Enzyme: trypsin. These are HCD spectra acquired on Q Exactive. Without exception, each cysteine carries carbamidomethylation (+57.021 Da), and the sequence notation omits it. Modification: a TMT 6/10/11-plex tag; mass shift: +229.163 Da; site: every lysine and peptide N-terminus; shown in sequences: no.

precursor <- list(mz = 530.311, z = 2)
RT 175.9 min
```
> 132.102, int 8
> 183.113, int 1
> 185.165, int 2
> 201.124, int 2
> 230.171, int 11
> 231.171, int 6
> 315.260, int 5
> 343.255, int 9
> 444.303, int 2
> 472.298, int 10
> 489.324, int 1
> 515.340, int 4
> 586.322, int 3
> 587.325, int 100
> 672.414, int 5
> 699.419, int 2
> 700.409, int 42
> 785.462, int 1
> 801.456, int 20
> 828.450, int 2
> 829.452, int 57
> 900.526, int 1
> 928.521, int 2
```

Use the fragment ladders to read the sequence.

Precursor: m/z 530.311; charge: 2+; neutral mass: 1058.607 Da.

From the N-terminus, the b series, with one proton (1.007) as its origin:
b1 343.255: +342.248 = L/I with the terminal +229.16
b2 472.298: +129.043 = E
b3 587.325: +115.027 = D
b4 700.409: +113.084 = L/I
b5 829.452: +129.043 = E
b6 928.521: +99.069 = V
Between the last b ion and the whole peptide (MH+ - H2O): 113.08 = L/I

It matches LEDLEVI, which is 1058.606 Da by calculation. The steps do not tell L from I, so the letters chosen there are not shown by the ladders.

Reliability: 90%
Other contenders: LEDLEVL (10%)
Peaks accounted for under the best match: y1 = 132.102 | cleaved tag = 230.171 | y2 = 231.171 | a1 = 315.260 | b1 = 343.255 | a2 = 444.303 | b2 = 472.298 | b3 = 587.325 | a4 = 672.414 | b4 = 700.409 | a5 = 801.456 | b5 = 829.452 | a6 = 900.526 | b6 = 928.521